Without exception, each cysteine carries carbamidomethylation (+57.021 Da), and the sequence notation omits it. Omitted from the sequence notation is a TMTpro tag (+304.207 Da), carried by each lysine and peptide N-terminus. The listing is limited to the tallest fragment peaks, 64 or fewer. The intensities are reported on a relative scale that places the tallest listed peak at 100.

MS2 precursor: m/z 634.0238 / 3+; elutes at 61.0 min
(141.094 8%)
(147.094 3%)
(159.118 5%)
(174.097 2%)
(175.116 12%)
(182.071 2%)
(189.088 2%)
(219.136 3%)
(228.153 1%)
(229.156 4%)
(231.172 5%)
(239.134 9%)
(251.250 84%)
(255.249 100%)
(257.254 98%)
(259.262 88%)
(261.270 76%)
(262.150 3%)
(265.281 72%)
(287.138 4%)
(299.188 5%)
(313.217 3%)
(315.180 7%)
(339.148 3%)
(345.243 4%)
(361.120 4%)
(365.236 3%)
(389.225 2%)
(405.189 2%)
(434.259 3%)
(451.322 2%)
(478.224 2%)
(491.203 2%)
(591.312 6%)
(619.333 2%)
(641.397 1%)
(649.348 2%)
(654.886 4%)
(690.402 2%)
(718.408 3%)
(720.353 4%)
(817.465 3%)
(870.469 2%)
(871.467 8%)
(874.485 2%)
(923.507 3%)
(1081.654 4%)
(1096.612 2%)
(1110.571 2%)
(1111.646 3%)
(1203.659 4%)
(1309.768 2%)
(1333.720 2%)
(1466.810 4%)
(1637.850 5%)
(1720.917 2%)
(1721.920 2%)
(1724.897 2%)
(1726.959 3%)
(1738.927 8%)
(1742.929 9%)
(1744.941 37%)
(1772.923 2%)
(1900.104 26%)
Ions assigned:
m/z 175.116: y1
m/z 262.150: y2
m/z 478.224: y4
m/z 591.312: y5
m/z 720.353: y6
m/z 690.402: y9++
m/z 1466.810: y10
m/z 434.259: b1
m/z 649.348: b3
m/z 1081.654: b4
m/z 1309.768: b6
Shortlist: {"ESQKVELSESR": 0.90}
Mods: only the fixed ones
Molecular formula: C68[13C]14H140N18[15N]4O28
Monoisotopic mass: 1899.0559 Da
Precursor mass error: -3.3 ppm
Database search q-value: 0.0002
Precursor neutral mass: 1899.050 Da
Stretches of unproven order: S8-E9

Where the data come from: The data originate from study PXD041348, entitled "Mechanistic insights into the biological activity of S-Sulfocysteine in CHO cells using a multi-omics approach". Sample species: Cricetulus griseus. Protein digestion was performed with trypsin. Acquisition was done on timsTOF Pro.